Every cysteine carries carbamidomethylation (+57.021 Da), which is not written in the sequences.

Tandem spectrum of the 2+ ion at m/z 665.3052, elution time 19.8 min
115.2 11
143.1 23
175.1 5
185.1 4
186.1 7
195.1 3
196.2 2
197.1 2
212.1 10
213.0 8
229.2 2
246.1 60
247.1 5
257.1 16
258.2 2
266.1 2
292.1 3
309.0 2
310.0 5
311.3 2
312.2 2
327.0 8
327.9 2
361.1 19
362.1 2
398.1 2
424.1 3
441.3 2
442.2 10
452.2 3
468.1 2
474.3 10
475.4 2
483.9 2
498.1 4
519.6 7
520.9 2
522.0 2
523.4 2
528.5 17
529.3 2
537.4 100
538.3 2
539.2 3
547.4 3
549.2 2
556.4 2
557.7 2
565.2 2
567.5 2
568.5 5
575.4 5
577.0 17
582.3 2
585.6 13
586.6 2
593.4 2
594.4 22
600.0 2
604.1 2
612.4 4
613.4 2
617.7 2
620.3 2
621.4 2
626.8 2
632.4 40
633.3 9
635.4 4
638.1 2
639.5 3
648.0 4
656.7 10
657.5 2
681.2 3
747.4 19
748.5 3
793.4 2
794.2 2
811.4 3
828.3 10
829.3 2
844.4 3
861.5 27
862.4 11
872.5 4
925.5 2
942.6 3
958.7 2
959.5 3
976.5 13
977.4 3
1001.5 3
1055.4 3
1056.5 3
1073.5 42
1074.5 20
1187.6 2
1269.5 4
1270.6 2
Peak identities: y10 2+ = 537.4, y2 = 246.1, y10 = 1073.5, y6 = 632.4, y8 = 861.5, b2 = 143.1, y11 2+ = 594.4, y10 M+1 = 1074.5, y3 = 361.1, y7 = 747.4, y10-H2O 2+ = 528.5, b3 = 257.1, y9 = 976.5, y8 M+1 = 862.4, a2 = 115.2, y4 = 474.3, a9 = 828.3, y6 M+1 = 633.3, y5 = 575.4, y1 = 175.1, y9 M+1 = 977.4, y7 M+1 = 748.5, y10-H2O = 1055.4, y9-NH3 = 959.5, y8-NH3 = 844.4, b5-NH3 = 452.2, b7-NH3 = 681.2, y3 M+1 = 362.1, y4 M+1 = 475.4
Suggested sequence: AANPDNDGTIDAR
Confidence: secure
Alternatives: none close
Modified residues: none; Formula: C52H84N18O23; Mass error: +0.1 ppm; Bond coverage: 11 of 12; Protein's organism: Methylorubrum extorquens; Precursor neutral mass: 1328.596 Da; Order not shown by the fragments: none

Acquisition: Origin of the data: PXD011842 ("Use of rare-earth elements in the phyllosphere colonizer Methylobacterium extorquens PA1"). Taxon: Methylorubrum extorquens PA1. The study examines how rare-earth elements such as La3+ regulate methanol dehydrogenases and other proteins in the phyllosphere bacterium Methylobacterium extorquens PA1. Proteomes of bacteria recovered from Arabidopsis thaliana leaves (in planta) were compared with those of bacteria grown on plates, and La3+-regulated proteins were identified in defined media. Recorded for this sample: strain: PA1; material: bacterial cells; setting: in planta (Arabidopsis thaliana phyllosphere). Proteins were proteolysed with trypsin. Instrument used: Orbitrap Fusion. Fragmentation used: HCD. Expect fragment mass errors of up to 0.5 m/z.